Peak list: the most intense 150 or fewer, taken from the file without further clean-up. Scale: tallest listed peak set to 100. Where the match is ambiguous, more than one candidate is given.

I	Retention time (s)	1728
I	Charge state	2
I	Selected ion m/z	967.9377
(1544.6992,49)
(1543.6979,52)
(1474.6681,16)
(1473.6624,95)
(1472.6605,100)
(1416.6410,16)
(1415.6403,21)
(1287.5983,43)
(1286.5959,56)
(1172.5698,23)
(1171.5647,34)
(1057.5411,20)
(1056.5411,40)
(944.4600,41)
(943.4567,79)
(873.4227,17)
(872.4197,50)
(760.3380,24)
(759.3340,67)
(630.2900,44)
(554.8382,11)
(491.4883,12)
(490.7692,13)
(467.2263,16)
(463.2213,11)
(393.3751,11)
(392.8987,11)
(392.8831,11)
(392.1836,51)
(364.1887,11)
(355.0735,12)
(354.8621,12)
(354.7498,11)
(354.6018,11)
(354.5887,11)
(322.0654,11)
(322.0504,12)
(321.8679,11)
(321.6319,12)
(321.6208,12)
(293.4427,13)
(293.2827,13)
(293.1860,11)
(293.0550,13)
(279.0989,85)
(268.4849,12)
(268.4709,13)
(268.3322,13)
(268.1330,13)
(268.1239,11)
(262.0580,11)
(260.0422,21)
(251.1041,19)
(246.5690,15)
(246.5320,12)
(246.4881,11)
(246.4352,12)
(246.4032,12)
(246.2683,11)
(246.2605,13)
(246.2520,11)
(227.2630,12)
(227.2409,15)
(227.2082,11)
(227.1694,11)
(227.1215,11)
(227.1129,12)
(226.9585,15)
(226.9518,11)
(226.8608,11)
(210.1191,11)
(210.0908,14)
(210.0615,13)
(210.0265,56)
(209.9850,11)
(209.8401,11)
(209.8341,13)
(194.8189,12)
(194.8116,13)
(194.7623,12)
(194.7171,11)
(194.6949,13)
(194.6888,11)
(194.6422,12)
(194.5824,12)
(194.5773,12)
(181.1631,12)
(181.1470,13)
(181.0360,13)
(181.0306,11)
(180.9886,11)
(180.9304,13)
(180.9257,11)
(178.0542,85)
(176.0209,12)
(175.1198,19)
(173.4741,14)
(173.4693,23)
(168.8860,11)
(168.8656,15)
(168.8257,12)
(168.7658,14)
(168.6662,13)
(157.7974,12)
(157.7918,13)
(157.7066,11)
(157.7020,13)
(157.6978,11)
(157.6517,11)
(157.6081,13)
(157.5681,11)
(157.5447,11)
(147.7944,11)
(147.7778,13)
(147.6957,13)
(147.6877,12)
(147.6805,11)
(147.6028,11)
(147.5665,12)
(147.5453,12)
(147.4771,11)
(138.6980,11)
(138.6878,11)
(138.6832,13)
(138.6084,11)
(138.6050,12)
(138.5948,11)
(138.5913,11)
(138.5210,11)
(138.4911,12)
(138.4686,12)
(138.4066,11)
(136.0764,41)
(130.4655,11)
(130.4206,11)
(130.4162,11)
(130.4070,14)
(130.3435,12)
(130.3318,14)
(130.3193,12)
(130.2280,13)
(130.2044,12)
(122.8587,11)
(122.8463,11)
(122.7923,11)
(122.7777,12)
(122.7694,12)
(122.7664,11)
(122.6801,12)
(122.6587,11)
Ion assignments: 136.0764 Y immonium, 175.1198 y1, 251.1041 a2, 279.0989 b2, 364.1887 a3, 392.1836 b3, 463.2213 b4, 467.2263 y3, 630.2900 y4, 759.3340 y5, 760.3380 y5 M+1, 872.4197 y6, 873.4227 y6 M+1, 943.4567 y7, 944.4600 y7 M+1, 1056.5411 y8, 1057.5411 y8 M+1, 1171.5647 y9, 1172.5698 y9 M+1, 1286.5959 y10, 1287.5983 y10 M+1, 1415.6403 y11, 1416.6410 y11 M+1, 1472.6605 y12, 1473.6624 y12 M+1, 1474.6681 y12 M+2, 1543.6979 y13, 1544.6992 y13 M+1
First choice: YDIAGEDDLAIEYYER
Chance of being right: 0.99
Molecular formula: C86H123N19O32
Matched intensity: 42%
Backbone bonds with an ion: 13 of 15
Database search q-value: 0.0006
Peptide ends: one end was not made by the enzyme
Residues whose order the peaks leave open: Y1-D2, Y14-E15

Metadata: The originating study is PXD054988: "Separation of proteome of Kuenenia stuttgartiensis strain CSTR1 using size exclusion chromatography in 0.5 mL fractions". Sample from Candidatus Kuenenia stuttgartensis. Sample conditions: run type: fraction series; strain: CSTR1; material: cell extract; extract: size exclusion fraction F4 (0.5 mL); fraction: F4. Peptides were produced with trypsin as the protease. The mass spectrometer used was Orbitrap Fusion, with HCD as the fragmentation method.